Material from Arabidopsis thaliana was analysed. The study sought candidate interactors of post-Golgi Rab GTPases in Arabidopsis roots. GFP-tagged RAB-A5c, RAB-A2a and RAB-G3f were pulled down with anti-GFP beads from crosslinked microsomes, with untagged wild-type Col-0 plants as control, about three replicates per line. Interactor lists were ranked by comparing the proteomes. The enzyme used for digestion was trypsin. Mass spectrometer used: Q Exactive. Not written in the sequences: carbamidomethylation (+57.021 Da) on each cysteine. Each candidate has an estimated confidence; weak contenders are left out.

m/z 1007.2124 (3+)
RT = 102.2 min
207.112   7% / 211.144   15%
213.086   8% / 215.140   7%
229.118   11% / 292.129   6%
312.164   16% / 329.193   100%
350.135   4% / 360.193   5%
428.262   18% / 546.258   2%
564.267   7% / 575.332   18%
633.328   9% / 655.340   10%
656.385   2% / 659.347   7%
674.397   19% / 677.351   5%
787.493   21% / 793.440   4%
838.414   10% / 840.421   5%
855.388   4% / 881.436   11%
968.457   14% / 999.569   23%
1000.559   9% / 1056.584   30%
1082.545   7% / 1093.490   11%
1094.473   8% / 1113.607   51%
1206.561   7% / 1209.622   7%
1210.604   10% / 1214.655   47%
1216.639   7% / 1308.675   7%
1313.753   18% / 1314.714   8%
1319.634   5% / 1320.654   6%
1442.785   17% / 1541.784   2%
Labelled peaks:
y3 329.193
y11 1113.607
y12 1214.655
y10 1056.584
y9 999.569
y7 787.493
y6 674.397
y5 575.332
y4 428.262
y14 1442.785
y3-NH3 312.164
b8 968.457
internal DL 229.118
internal PD 213.086
b12 1308.675
b5 564.267
b11 1209.622
b2 215.140
b6-H2O 659.347
internal YQ 292.129
b7 840.421
b3-H2O 360.193
b6 677.351
internal YAD 350.135
b5-H2O 546.258
Call: ITYADLYQLAGVVAVEVTGGPDIVFVPGR
P(correct): 99%
Molecular formula: C140H219N33O41; Intensity explained: 73%; Backbone bonds with an ion: 17 of 28; Observed mass: 3018.615 Da; Order taken from the database: I1-T2, Y3-D5, L9-G11, V13-V15, E16-V17, P21-D22, P27-R29